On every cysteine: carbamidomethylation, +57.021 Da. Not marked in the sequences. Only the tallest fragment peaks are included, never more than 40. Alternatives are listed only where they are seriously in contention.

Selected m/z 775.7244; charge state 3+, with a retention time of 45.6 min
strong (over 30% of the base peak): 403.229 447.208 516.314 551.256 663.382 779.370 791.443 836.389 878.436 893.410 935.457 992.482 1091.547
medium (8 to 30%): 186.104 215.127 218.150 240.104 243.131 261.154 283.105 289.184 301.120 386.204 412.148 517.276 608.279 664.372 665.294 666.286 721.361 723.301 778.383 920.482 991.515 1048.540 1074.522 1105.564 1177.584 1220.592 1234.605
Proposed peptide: no peptide assigned
Precursor neutral mass: 2324.151 Da

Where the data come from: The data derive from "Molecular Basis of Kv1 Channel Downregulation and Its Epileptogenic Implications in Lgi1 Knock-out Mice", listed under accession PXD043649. The biological material was derived from Mus musculus. Peptides were generated by digestion with trypsin. Spectra from Q Exactive.